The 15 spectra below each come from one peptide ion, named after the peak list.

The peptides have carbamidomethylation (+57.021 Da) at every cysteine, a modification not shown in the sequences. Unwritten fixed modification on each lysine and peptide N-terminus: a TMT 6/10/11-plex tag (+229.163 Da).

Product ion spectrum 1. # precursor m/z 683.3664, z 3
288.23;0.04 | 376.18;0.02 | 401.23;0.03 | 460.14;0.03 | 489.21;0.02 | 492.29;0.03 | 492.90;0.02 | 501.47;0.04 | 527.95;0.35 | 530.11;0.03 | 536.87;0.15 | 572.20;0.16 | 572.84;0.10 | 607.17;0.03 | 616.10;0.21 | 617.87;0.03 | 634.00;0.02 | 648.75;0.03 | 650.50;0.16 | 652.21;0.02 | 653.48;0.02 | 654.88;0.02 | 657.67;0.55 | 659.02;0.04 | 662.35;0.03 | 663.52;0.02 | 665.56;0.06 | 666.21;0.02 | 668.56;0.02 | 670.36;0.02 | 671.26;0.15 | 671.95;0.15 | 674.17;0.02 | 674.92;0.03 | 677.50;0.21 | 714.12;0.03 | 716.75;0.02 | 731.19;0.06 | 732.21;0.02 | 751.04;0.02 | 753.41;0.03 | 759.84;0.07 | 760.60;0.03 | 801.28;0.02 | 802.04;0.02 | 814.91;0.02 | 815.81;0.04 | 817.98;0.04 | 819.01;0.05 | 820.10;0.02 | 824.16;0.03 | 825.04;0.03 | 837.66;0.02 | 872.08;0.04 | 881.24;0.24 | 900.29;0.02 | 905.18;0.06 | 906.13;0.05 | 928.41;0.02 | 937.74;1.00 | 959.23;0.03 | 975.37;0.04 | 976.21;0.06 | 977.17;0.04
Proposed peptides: {"TEPPVFTAASSNSELIR": "90%"}
From protein: Deubiquitinating protein VCPIP1 (Vcpip1, Q8CDG3)
Interpreted peaks: y3 (401.23), y4 (530.11), y6 (731.19), y8 (905.18), y9 (976.21), b2 (460.14), b5 (753.41), b8 2+ (536.87), b9 2+ (572.20), b10 2+ (616.10), b13 2+ (759.84), b15 2+ (881.24), b16 2+ (937.74), b8-H2O 2+ (527.95), precursor-H2O 3+ (677.50), y6 iso1 (732.21), y9 iso1 (977.17)

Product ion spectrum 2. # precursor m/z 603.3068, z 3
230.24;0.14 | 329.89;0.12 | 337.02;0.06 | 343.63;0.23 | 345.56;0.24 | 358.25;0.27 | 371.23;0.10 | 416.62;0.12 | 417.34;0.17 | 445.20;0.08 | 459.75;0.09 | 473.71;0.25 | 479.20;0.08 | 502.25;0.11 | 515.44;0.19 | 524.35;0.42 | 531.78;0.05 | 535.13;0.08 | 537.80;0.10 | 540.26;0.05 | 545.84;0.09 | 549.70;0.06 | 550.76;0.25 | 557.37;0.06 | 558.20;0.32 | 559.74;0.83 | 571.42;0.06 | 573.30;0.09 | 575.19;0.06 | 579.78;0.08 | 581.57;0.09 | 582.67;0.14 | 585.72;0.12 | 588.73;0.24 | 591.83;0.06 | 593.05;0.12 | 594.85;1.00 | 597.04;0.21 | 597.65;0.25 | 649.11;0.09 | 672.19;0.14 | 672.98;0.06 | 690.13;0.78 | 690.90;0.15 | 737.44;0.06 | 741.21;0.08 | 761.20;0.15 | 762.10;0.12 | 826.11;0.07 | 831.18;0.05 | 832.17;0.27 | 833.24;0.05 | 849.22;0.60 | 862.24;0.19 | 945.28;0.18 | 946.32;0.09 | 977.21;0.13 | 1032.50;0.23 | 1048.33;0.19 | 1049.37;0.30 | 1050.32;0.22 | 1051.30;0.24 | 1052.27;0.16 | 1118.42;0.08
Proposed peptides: {"RGNEFLTAPNGSCR": "99%"}
From protein: A-kinase anchor protein SPHKAP (Sphkap, Q6NSW3)
Interpreted peaks: y4 (479.20), y5 (593.05), y6 (690.13), y7 (761.20), y8 (862.24), b3 (557.37), b4 2+ (343.63), b5 2+ (417.34), b6 2+ (473.71), b7 2+ (524.35), b8 (1118.42), b8 2+ (559.74), b12 2+ (737.44), y5-H2O (575.19), b3-NH3 (540.26), b7-H2O 2+ (515.44), b8-H2O 2+ (550.76), a1 (358.25), precursor-H2O 3+ (597.65)

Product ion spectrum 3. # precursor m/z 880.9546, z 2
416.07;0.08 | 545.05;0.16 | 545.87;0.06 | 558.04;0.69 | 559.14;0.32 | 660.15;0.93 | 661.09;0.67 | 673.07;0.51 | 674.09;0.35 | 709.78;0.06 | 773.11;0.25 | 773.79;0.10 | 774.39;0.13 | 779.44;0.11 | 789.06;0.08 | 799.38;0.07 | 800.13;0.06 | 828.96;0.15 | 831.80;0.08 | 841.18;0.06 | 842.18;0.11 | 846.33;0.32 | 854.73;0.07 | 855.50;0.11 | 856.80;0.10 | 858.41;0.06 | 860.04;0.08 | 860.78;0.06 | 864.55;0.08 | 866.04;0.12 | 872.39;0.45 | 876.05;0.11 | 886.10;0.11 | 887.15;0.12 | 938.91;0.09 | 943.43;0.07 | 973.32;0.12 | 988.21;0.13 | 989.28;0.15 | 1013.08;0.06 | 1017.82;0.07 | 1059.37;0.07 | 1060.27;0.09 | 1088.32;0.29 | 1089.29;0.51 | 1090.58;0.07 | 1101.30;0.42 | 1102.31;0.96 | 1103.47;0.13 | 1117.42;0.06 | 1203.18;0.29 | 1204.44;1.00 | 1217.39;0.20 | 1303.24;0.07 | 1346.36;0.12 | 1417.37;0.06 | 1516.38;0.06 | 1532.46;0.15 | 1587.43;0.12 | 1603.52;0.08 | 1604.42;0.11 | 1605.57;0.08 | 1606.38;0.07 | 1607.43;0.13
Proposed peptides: {"WEDILSDDVNVAR": "99%"}
From protein: Cartilage acidic protein 1 (Crtac1, Q8R555)
Interpreted peaks: y5 (558.04), y6 (673.07), y9 (988.21), y10 (1101.30), b1 (416.07), b2 (545.05), b3 (660.15), b4 (773.11), b5 (886.10), b6 (973.32), b7 (1088.32), b8 (1203.18), a7 (1060.27), b2 iso1 (545.87), y5 iso1 (559.14)

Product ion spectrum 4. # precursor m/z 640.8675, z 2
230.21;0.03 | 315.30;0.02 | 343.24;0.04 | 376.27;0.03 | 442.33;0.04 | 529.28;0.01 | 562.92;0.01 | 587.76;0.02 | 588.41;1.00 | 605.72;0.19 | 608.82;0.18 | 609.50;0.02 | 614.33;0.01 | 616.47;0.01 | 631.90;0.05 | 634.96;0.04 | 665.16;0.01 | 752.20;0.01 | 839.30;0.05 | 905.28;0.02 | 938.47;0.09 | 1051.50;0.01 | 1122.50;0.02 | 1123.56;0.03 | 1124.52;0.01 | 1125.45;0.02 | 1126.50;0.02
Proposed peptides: {"IVSSCEK": "90%"}
From protein: Dipeptidyl peptidase 9 (Dpp9, Q8BVG4)
Interpreted peaks: y1 (376.27), y5 (839.30), y6 (938.47), b1 (343.24), b2 (442.33), b3 (529.28), a1 (315.30), a4 (588.41), precursor-H2O 2+ (631.90)

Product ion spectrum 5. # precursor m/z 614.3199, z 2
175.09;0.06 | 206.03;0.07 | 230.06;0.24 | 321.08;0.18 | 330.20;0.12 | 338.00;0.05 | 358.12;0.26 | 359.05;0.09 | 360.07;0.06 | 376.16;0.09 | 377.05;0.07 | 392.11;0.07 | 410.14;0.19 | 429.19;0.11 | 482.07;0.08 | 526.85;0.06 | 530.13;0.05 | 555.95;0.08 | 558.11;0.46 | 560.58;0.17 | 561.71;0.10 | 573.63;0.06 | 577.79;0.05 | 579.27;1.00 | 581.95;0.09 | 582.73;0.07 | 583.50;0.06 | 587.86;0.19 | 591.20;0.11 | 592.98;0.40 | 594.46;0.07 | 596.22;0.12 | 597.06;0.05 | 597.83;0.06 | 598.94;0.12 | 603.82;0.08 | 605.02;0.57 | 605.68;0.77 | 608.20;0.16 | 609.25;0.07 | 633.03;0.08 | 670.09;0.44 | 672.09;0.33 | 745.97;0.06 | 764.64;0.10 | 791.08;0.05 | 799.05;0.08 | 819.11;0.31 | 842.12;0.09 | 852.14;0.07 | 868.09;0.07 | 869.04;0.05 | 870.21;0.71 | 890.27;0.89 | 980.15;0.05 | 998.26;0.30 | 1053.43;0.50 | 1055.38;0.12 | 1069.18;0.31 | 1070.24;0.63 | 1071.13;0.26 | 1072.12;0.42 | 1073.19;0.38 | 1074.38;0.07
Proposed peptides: {"QAENFAYR": "99%"}
Interpreted peaks: y1 (175.09), y2 (338.00), y4 (555.95), y5 (670.09), y6 (799.05), y7 (870.21), b1 (358.12), b2 (429.19), b3 (558.11), b4 (672.09), b5 (819.11), b6 (890.27), b7 (1053.43), y2-NH3 (321.08), y3-NH3 (392.11), y7-H2O (852.14), a1 (330.20), a3 (530.13), precursor-H2O 2+ (605.02), b1 iso1 (359.05)

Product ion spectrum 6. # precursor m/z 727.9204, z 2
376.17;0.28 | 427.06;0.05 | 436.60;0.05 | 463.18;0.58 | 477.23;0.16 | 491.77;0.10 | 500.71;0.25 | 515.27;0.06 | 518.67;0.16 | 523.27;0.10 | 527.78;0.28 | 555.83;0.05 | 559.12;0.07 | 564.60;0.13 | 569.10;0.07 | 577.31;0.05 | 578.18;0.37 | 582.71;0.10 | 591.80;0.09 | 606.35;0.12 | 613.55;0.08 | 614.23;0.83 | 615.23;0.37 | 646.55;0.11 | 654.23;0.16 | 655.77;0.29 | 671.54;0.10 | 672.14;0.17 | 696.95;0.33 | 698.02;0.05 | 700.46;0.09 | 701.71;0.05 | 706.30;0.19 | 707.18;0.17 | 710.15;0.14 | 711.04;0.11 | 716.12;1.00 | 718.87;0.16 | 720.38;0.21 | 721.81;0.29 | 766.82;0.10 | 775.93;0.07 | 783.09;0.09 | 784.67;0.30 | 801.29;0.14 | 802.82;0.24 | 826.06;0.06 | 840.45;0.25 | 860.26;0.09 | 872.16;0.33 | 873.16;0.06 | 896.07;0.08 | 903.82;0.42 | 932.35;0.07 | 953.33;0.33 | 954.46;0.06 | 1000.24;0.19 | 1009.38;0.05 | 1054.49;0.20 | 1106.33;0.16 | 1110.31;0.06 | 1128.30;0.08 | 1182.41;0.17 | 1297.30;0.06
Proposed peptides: {"DTLLEMFK": "90%"}
From protein: Threonine--tRNA ligase 2, cytoplasmic (Tars3, Q8BLY2)
Interpreted peaks: y1 (376.17), y2 (523.27), y7 2+ (555.83), b3 (559.12), b5 (801.29), b6 (932.35), y3 or b4-H2O (654.23), precursor-H2O 2+ (718.87)

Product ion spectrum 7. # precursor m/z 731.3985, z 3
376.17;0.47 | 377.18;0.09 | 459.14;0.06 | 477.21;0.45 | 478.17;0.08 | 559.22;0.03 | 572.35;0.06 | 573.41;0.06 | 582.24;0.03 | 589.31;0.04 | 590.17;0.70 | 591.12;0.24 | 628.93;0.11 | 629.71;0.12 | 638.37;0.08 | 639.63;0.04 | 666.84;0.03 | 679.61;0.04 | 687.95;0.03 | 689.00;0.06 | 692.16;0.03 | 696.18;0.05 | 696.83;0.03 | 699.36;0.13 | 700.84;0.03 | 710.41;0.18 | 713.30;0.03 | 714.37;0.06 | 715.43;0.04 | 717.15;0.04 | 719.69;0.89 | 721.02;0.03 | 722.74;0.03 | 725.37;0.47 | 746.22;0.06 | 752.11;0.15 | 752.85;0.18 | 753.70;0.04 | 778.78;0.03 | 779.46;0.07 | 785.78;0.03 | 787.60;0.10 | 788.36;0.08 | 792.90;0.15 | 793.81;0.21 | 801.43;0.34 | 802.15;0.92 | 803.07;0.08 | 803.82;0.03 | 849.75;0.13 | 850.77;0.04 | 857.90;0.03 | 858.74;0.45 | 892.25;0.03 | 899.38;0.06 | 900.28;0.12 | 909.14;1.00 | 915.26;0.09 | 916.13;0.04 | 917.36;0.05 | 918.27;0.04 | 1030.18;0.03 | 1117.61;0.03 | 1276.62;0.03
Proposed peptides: {"LSEENIDSSAGNGVLTK": "99%"}
From protein: RAB11-binding protein RELCH (Relch, Q148V7)
Interpreted peaks: y1 (376.17), y2 (477.21), y3 (590.17), y5 (746.22), y7 (917.36), y13 2+ (752.85), b6 (915.26), b7 (1030.18), b10 2+ (638.37), b11 2+ (666.84), b13 2+ (752.11), b14 2+ (801.43), b15 2+ (858.74), b16 2+ (909.14), y7-H2O (899.38), b14-H2O 2+ (792.90), b15-H2O 2+ or b15-NH3 2+ (849.75), precursor-H2O 3+ (725.37), y1 iso1 (377.18), y2 iso1 (478.17), y3 iso1 (591.12), b6 iso1 (916.13)

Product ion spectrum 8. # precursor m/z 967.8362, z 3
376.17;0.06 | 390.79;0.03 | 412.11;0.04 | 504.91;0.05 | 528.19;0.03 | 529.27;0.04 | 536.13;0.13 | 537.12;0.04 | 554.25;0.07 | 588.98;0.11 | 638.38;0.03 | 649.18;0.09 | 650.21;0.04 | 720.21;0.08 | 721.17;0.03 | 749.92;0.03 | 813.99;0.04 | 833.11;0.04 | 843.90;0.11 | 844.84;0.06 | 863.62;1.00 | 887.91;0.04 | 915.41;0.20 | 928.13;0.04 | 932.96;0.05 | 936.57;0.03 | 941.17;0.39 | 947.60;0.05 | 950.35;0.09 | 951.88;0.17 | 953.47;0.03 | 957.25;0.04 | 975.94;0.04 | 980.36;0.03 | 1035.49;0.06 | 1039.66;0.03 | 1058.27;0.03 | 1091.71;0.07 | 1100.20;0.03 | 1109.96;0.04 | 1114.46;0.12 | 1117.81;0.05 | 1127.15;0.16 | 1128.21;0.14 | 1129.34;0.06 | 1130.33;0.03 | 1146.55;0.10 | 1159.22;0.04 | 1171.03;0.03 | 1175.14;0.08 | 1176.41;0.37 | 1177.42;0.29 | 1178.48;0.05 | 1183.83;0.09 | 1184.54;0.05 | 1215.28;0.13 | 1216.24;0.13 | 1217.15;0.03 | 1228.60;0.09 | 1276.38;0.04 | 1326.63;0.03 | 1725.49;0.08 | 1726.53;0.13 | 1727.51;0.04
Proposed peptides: {"FYDMAAEASPDAQVPVFLALCK": "99%"}
From protein: Protein sel-1 homolog 1 (Sel1l, Q9Z2G6)
Interpreted peaks: y1 (376.17), y2 (536.13), y3 (649.18), y4 (720.21), y5 (833.11), y6 (980.36), y8 (1176.41), y8 2+ (588.98), y9 2+ (638.38), y13 2+ (843.90), y18 2+ (1058.27), b6 (928.13), b9 (1215.28), b14 (1725.49), b14 2+ (863.62), b19 2+ (1127.15), b20 2+ (1183.83), b19-H2O 2+ (1117.81), y2 iso1 (537.12), y3 iso1 (650.21), y4 iso1 (721.17), y8 iso1 (1177.42), b9 iso1 (1216.24)

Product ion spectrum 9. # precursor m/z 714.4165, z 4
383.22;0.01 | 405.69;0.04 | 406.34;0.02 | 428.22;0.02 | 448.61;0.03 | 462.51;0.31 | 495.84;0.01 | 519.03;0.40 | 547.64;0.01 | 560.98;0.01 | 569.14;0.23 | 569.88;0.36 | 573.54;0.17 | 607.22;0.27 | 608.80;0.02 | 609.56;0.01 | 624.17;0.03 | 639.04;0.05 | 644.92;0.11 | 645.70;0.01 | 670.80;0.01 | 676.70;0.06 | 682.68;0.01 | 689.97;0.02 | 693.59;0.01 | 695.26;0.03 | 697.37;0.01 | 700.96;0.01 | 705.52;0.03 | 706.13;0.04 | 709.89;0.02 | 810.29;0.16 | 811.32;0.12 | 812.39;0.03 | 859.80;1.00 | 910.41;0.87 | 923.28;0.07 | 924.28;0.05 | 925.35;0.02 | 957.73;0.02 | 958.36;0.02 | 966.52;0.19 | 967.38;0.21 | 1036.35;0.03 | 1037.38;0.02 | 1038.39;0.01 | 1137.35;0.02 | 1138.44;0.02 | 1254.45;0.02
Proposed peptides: {"VVPVADIITPNQFEAELLSGRK": "90%"}
From protein: Pyridoxal kinase (Pdxk, Q8K183)
Interpreted peaks: y13 2+ (859.80), y13 3+ (573.54), y14 2+ (910.41), y15 2+ (966.52), y15 3+ (644.92), b2 (428.22), b4 (624.17), b5 (695.26), b6 (810.29), b7 (923.28), b8 (1036.35), b8 2+ (519.03), b9 2+ (569.14), b7 iso1 (924.28), b8 iso1 (1037.38)

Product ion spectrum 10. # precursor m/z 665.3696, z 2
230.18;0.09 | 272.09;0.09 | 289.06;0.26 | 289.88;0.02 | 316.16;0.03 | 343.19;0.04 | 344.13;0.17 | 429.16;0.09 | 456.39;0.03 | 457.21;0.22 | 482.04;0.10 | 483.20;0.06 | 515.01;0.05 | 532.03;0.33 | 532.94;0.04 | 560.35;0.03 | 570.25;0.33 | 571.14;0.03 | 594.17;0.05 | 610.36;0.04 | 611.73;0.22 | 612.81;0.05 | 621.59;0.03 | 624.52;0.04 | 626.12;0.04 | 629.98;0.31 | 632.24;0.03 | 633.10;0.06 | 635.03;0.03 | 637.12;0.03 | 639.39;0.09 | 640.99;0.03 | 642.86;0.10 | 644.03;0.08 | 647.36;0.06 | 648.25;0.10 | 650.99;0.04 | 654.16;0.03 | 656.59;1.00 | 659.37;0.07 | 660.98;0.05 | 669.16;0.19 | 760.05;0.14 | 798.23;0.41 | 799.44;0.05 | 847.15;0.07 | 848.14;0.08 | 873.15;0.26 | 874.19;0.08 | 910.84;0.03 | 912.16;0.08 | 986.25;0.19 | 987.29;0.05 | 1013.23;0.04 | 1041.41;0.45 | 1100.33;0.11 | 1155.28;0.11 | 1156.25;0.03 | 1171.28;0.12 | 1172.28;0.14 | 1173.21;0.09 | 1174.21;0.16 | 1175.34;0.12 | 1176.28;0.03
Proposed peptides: {"NILVENENR": "99%"}
From protein: Tyrosine-protein kinase JAK2 (Jak2, Q62120)
Interpreted peaks: y2 (289.06), y4 (532.03), y5 (660.98), y6 (760.05), y7 (873.15), y8 (986.25), b1 (344.13), b2 (457.21), b3 (570.25), b4 (669.16), b5 (798.23), b6 (912.16), b7 (1041.41), b8 (1155.28), y4-NH3 (515.01), a1 (316.16), a2 (429.16), y4 iso1 (532.94), b3 iso1 (571.14), y7 iso1 (874.19), y8 iso1 (987.29), b8 iso1 (1156.25)

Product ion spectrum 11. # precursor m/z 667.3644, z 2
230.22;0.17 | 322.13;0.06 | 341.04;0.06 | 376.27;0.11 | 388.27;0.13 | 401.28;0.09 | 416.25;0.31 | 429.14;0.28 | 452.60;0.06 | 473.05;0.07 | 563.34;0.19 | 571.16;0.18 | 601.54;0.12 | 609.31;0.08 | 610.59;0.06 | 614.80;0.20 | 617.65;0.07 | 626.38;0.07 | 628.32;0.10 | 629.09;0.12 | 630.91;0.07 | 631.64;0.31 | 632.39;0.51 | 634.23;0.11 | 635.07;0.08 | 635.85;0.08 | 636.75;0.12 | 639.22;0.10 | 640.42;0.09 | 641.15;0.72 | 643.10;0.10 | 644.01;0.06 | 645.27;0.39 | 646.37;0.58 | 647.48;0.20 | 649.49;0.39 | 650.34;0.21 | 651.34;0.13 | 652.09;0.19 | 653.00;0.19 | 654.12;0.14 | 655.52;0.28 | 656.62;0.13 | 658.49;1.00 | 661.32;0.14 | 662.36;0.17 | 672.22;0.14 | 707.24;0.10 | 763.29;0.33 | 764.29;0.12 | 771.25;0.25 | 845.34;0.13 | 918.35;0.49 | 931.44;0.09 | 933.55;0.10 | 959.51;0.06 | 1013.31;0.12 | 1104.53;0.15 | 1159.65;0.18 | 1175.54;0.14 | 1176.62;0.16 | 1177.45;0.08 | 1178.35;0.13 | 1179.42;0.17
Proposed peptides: {"WFVTPANNR": "98%"}
From protein: T-box brain protein 1 (Tbr1, Q64336)
Interpreted peaks: y5 (571.16), y6 (672.22), y7 (771.25), y8 (918.35), b1 (416.25), b2 (563.34), b3 (662.36), b4 (763.29), b6 (931.44), b8 (1159.65), a1 (388.27), a3 (634.23), precursor-H2O 2+ (658.49), b4 iso1 (764.29)

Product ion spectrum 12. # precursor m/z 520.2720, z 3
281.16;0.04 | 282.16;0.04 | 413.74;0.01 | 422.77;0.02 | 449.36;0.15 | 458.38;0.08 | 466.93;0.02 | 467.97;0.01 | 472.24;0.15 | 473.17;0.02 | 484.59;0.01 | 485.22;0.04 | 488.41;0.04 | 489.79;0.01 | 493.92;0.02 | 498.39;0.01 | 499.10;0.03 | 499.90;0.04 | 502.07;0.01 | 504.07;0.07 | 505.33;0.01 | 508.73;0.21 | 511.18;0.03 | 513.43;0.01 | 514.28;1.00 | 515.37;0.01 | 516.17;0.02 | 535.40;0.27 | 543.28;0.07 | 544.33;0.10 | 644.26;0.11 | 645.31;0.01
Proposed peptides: {"ASGAPSGSATAPAER": "90%"}
Interpreted peaks: y4 (472.24), y5 (543.28), y6 (644.26), b8 2+ (422.77), b9 2+ (458.38), b10 2+ (508.73), b11 2+ (544.33), b9-H2O 2+ (449.36), b10-H2O 2+ (499.90), b11-H2O 2+ (535.40), precursor-H2O 3+ (514.28), y4 iso1 (473.17), y6 iso1 (645.31)

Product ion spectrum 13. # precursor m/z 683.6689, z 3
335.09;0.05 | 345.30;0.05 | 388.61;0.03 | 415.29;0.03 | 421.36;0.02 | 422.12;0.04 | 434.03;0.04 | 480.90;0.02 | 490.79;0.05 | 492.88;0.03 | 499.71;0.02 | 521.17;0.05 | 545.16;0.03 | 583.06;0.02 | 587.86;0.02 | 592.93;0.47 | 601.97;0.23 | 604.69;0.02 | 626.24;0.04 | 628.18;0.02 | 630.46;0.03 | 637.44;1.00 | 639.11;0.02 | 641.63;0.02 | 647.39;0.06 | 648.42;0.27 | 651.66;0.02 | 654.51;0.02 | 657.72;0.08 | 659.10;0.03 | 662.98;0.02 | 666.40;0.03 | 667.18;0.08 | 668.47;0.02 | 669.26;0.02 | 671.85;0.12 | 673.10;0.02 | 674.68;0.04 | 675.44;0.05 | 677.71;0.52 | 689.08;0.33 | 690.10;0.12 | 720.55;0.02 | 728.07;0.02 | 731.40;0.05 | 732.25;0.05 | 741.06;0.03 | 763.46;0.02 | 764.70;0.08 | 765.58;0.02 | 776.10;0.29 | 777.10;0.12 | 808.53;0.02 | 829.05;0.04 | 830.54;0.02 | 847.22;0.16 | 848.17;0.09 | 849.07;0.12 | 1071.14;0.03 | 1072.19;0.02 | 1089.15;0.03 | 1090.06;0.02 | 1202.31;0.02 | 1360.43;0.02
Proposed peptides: {"PEVADTCSLASPASVCR": "99%"}
From protein: Leukotriene A-4 hydrolase (Lta4h, P24527)
Interpreted peaks: y2 (335.09), y3 (434.03), y4 (521.17), y6 (689.08), y7 (776.10), y7 2+ (388.61), y8 (847.22), b4 (626.24), b5 (741.06), b8 2+ (545.16), b9 2+ (601.97), b10 2+ (637.44), b11 (1360.43), b13 2+ (764.70), b14 2+ (808.53), b9-H2O 2+ (592.93), b11-H2O 2+ (671.85), b15-H2O 2+ (849.07), precursor-H2O 3+ (677.71), y6 iso1 (690.10), y7 iso1 (777.10), y8 iso1 (848.17)

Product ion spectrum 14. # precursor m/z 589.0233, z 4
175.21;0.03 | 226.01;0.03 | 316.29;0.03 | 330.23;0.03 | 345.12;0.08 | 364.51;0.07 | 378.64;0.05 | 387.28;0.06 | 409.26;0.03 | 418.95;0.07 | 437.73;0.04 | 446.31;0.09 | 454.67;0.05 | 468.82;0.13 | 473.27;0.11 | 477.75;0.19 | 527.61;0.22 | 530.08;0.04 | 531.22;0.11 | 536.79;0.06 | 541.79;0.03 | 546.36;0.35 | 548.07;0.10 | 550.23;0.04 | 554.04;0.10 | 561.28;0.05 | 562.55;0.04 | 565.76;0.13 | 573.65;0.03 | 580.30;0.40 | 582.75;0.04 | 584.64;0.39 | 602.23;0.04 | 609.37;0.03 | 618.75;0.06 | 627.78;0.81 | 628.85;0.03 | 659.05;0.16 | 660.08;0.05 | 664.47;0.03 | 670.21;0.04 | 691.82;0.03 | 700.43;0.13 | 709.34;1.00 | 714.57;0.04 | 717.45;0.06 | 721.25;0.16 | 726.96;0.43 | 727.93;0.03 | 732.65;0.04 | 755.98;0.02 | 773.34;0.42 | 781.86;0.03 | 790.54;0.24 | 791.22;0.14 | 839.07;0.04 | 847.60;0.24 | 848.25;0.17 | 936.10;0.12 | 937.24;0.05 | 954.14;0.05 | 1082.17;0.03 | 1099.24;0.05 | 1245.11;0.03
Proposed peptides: {"DWQNYYYHHQQDRDR": "99%"}
From protein: Heterogeneous nuclear ribonucleoprotein U-like protein 2 (Hnrnpul2, Q00PI9)
Interpreted peaks: y1 (175.21), y3 (446.31), y4 (561.28), y6 2+ (409.26), y7 2+ (477.75), y8 2+ (546.36), y9 2+ (627.78), y10 2+ (709.34), y10 3+ (473.27), y11 2+ (790.54), y11 3+ (527.61), y12 2+ (847.60), y12 3+ (565.76), b1 (345.12), b2 (531.22), b3 (659.05), b4 (773.34), b14 3+ (726.96), y7-H2O 2+ or b5 2+ (468.82), b8 2+ or y10-H2O 2+ (700.43), precursor-H2O 4+ (584.64), b3 iso1 (660.08)

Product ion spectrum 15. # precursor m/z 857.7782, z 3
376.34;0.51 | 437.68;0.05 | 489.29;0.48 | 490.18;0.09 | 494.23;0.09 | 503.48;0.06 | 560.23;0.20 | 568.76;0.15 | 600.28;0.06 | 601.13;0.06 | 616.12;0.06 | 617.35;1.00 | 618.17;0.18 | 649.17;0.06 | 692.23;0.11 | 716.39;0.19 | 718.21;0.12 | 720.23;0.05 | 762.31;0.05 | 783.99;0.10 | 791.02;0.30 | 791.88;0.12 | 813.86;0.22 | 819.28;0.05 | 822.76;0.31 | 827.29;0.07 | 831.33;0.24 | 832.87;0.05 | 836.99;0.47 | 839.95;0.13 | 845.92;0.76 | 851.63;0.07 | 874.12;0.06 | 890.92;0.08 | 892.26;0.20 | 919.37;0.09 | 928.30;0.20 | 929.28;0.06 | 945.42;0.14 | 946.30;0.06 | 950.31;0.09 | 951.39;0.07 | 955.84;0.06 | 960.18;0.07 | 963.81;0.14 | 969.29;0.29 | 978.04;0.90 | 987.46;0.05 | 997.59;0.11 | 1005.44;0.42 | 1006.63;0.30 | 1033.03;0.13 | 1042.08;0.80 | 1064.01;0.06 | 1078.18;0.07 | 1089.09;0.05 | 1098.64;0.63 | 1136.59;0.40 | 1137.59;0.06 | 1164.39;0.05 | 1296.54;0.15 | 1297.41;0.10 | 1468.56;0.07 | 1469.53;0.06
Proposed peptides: {"ELGYVTLMCGDGTNDVGALK": "99%"}
Interpreted peaks: y1 (376.34), y2 (489.29), y3 (560.23), y4 (617.35), y5 (716.39), y6 (831.33), y7 (945.42), y12 2+ (718.21), y13 2+ (783.99), y15 2+ (890.92), b4 (692.23), b6 (892.26), b7 (1005.44), b8 (1136.59), b8 2+ (568.76), b9 (1296.54), b11 (1468.56), b13 2+ (813.86), b16 2+ (978.04), b18 2+ (1042.08), b19 2+ (1098.64), y4-NH3 (600.28), b7-H2O (987.46), b15-H2O 2+ (919.37), b17-H2O 2+ (997.59), b18-H2O 2+ (1033.03), b15 2+ or y7-NH3 (928.30), y2 iso1 (490.18), y4 iso1 (618.17), y7 iso1 (946.30), b8 iso1 (1137.59), b9 iso1 (1297.41), b11 iso1 (1469.53)

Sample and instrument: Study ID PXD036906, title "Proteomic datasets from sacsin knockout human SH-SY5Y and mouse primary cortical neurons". The sample was prepared from Mus musculus. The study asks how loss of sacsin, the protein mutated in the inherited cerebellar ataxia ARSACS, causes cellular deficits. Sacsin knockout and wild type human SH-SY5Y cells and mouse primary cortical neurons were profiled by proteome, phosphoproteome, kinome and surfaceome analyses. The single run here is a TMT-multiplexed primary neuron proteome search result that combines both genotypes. The protein sample was treated with trypsin for digestion. Fragment ions were generated by CID. Fragments were measured at unit resolution, so match them within 0.5 m/z.